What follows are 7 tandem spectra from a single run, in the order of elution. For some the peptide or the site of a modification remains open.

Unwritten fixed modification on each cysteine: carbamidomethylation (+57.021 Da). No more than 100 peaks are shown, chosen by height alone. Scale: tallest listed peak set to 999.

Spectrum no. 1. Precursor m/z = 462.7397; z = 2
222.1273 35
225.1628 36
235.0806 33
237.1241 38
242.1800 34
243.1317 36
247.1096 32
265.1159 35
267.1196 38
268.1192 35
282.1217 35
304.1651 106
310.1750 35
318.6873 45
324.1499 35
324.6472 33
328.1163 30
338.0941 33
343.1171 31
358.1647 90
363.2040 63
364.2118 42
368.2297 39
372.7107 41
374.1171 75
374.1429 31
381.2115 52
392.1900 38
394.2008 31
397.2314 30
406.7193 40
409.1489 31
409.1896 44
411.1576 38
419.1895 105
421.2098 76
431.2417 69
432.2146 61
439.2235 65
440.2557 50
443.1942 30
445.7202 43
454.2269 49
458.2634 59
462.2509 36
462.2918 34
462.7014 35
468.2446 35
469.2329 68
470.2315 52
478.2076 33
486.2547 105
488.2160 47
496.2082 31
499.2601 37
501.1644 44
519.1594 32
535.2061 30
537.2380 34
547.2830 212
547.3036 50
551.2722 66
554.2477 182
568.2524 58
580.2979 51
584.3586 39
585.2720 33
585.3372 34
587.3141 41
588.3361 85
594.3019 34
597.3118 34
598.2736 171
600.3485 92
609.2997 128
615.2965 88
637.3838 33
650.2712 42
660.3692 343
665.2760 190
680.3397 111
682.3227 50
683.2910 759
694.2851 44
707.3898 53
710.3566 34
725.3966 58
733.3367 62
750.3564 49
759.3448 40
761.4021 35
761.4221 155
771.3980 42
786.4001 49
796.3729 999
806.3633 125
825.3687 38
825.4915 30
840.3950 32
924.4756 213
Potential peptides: {"KLEDEYK": "85%"}
Ions assigned: 225.1628 -> b2-17, 310.1750 -> y2, 374.1171 -> internal EDE, 421.2098 -> y3-18, 439.2235 -> y3, 454.2269 -> p-17^2, 458.2634 -> a4, 468.2446 -> b4-18, 469.2329 -> b4-17, 486.2547 -> b4, 554.2477 -> y4, 598.2736 -> b5-17, 615.2965 -> b5, 665.2760 -> y5-18, 683.2910 -> y5, 796.3729 -> y6
Probable co-eluting peptide: ISHGVDAVK (2+, m/z 463.26): 588.3361 -> y6, 609.2997 -> b6, 680.3397 -> b7, 725.3966 -> y7

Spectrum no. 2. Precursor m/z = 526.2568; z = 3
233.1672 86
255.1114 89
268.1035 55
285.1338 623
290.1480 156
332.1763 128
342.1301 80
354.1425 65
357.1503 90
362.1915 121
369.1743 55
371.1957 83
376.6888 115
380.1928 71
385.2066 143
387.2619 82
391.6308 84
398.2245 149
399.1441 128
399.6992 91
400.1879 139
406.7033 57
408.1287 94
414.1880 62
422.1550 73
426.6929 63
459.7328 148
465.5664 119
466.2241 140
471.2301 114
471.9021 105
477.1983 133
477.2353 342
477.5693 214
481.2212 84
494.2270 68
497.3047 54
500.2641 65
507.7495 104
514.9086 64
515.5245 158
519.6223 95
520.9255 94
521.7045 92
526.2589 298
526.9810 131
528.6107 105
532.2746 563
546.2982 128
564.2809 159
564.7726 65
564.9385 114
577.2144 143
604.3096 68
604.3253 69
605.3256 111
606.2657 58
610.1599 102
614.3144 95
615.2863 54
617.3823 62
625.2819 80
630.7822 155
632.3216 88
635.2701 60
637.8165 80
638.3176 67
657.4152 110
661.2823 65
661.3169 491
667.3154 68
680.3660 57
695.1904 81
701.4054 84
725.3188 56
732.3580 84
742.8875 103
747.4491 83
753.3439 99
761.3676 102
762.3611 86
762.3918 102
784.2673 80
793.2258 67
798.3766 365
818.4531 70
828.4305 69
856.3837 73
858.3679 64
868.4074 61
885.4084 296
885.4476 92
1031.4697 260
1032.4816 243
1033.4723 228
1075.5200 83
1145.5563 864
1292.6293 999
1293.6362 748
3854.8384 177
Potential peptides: {"FHFIFSHELEDR": "99%"}
Ions assigned: 285.1338 -> b2, 290.1480 -> y2, 354.1425 -> internal SHE, 380.1928 -> internal HEL, 477.2353 -> y11^3, 477.5693 -> y11^3 13C, 526.2589 -> p^3, 532.2746 -> y4, 564.2809 -> y9-18^2, 564.7726 -> y9-17^2, 637.8165 -> y10-18^2, 638.3176 -> y10-18^2 13C, 661.3169 -> y5, 798.3766 -> y6, 885.4084 -> y7, 1145.5563 -> y9, 1292.6293 -> y10, 1293.6362 -> y10 13C

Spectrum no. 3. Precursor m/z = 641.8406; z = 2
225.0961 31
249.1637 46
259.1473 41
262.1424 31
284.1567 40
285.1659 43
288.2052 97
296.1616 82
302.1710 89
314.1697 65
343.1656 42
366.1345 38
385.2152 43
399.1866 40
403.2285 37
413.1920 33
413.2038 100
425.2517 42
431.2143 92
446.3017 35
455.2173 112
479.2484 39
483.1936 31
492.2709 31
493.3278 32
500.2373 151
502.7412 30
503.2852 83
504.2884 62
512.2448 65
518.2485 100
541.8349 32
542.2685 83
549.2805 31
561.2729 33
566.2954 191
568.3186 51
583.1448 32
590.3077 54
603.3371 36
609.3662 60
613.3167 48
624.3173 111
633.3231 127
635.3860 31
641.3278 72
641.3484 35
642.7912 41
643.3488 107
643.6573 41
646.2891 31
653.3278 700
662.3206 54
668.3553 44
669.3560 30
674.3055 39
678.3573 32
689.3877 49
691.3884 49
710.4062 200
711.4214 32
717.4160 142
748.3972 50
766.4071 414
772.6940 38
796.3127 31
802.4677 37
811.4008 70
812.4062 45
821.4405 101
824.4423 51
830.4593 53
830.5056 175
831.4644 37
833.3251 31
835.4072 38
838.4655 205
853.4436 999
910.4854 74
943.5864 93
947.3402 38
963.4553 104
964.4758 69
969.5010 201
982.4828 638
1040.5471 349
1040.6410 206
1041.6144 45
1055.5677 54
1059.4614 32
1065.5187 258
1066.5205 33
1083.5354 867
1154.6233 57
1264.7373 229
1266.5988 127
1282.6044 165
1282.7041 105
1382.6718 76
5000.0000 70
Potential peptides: {"ELAMQTYSVLK": "90%"}
Ions assigned: 296.1616 -> b3-18, 314.1697 -> b3, 446.3017 -> y4, 568.3186 -> y10-18^2, 609.3662 -> y5, 633.3231 -> p-17^2, 674.3055 -> b6, 710.4062 -> y6, 821.4405 -> y7-17, 838.4655 -> y7, 969.5010 -> y8, 1040.5471 -> y9

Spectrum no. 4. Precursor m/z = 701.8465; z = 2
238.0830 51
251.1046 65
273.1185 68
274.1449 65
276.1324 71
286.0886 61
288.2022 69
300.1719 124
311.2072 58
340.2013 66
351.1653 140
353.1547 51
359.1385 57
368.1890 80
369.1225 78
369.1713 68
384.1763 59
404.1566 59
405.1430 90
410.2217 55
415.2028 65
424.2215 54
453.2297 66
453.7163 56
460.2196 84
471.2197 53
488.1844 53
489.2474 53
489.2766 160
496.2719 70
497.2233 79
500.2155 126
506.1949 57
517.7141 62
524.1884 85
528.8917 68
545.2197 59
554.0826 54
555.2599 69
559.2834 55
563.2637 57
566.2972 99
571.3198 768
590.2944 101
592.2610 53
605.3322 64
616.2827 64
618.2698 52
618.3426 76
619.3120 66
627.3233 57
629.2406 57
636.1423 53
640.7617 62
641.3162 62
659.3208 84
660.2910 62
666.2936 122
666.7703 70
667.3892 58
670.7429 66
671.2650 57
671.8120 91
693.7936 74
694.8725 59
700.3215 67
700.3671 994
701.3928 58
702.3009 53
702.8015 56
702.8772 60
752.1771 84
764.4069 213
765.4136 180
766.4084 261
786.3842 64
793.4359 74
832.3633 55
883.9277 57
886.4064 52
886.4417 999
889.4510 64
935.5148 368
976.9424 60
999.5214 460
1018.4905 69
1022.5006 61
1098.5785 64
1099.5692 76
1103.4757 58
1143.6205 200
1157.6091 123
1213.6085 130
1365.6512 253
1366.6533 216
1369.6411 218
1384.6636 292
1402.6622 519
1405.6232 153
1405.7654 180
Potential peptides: {"MNGTLWEPGELR": "60%"}
Ions assigned: 273.1185 -> internal NGT, 286.0886 -> b3-17, 288.2022 -> y2, 404.1566 -> b4, 500.2155 -> b5-17, 571.3198 -> y5, 627.3233 -> y11-18^2, 832.3633 -> b7, 886.4417 -> y7, 999.5214 -> y8, 1157.6091 -> y10

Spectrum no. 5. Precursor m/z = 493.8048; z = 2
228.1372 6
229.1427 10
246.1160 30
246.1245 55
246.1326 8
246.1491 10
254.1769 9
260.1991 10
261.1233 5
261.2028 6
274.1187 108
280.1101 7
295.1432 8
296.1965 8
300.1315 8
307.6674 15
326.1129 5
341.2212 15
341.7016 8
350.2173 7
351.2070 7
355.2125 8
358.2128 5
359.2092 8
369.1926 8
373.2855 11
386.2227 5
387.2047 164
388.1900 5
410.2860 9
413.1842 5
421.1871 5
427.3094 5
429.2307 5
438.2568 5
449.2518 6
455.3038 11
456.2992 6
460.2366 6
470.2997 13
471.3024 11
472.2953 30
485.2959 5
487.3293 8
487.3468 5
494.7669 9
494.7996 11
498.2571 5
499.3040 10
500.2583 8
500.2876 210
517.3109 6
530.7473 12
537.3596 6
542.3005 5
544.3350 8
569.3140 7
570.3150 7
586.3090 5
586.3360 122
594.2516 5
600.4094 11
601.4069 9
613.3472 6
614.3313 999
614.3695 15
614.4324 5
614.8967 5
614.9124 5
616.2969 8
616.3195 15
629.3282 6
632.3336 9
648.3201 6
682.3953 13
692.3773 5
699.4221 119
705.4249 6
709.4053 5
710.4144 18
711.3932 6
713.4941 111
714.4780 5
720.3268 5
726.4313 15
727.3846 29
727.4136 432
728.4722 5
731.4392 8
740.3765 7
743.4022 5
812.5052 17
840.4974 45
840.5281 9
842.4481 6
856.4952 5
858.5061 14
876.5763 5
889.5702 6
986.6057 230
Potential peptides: {"LCINILLK": "35%", "KREEAILK": "20%", "KEERALIK": "10%"}
Ions assigned, taking the likeliest candidate: 246.1245 -> a2, 260.1991 -> y2, 274.1187 -> b2, 359.2092 -> a3, 369.1926 -> b3-18, 373.2855 -> y3, 387.2047 -> b3, 485.2959 -> p-17^2, 586.3360 -> a5, 600.4094 -> y5, 601.4069 -> y5 13C, 614.3313 -> b5, 699.4221 -> a6, 709.4053 -> b6-18, 713.4941 -> y6, 727.4136 -> b6, 812.5052 -> a7, 840.4974 -> b7, 856.4952 -> y7-17, 986.6057 -> p

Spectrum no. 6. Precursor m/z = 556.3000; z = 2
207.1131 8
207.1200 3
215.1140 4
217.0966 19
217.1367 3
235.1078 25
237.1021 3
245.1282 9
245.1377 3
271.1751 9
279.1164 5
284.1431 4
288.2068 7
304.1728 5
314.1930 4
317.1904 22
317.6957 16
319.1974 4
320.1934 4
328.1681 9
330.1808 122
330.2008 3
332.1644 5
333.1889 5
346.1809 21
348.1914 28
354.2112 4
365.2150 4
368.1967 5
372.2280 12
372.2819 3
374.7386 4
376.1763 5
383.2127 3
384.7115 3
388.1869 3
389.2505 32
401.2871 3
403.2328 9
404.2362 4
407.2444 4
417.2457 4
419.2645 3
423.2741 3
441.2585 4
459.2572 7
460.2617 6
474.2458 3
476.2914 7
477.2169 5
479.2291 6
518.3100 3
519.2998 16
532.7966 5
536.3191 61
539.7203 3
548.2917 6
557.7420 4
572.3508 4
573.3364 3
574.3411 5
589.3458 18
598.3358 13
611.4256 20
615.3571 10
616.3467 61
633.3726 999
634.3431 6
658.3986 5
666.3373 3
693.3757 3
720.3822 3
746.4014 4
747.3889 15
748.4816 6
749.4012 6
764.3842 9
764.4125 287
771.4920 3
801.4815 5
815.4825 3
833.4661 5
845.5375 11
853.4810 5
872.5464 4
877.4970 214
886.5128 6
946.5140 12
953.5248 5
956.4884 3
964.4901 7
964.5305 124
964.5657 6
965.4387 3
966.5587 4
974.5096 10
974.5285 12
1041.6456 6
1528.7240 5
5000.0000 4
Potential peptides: {"FSLMPFTLR": "98%"}
Ions assigned: 207.1131 -> a2, 217.0966 -> b2-18, 235.1078 -> b2, 245.1282 -> internal PF, 271.1751 -> y2-17, 288.2068 -> y2, 317.1904 -> y5^2, 320.1934 -> a3, 330.1808 -> b3-18, 332.1644 -> internal SLM, 348.1914 -> b3, 372.2280 -> y3-17, 389.2505 -> y3, 459.2572 -> internal PFTL, 477.2169 -> internal MPFT, 479.2291 -> b4, 518.3100 -> y4-18, 536.3191 -> y4, 615.3571 -> y5-18, 616.3467 -> y5-17, 633.3726 -> y5, 746.4014 -> y6-18, 747.3889 -> y6-17, 764.4125 -> y6, 877.4970 -> y7, 946.5140 -> y8-18, 964.5305 -> y8

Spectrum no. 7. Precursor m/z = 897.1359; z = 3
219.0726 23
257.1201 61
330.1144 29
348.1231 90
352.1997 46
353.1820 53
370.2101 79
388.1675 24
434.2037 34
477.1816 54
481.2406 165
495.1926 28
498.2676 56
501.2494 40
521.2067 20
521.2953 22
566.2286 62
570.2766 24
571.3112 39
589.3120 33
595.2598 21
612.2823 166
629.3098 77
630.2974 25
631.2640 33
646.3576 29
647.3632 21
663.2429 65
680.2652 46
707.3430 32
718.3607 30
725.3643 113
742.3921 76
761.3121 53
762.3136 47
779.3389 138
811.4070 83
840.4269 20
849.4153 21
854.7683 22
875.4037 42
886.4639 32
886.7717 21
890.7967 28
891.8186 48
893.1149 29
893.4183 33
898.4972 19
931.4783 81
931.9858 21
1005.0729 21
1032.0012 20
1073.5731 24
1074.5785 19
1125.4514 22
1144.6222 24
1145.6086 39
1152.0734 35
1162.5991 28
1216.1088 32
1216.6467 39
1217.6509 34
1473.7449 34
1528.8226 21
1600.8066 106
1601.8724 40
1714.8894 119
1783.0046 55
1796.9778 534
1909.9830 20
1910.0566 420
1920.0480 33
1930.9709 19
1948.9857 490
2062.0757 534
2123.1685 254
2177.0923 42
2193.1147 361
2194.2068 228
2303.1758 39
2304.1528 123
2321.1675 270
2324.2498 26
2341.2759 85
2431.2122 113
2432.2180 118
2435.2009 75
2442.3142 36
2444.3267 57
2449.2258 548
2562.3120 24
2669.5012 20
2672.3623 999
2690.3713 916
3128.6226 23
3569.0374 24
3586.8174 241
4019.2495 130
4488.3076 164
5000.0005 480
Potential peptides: {"(pyro)-QIQQM(ox)ISFIKQEAAEKVEEIEAK": "90%"}
Ions assigned: 353.1820 -> b3, 481.2406 -> b4, 571.3112 -> y5-18, 589.3120 -> y5, 718.3607 -> y6, 1145.6086 -> y10, 1216.6467 -> b10, 1217.6509 -> b10 13C, 1473.7449 -> b12, 1714.8894 -> y15, 1948.9857 -> y17, 2062.0757 -> y18

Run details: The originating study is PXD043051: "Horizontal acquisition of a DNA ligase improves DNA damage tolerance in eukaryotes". The sample was taken from Adineta vaga. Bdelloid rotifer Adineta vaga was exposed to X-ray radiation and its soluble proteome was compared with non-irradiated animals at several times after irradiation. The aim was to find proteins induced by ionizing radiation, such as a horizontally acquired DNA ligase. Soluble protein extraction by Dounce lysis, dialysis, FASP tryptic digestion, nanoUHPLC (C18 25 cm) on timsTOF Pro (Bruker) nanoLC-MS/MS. Conditions of this sample: material: whole animal soluble protein extract. Protein digestion was performed with trypsin. For these measurements the instrument was timsTOF Pro.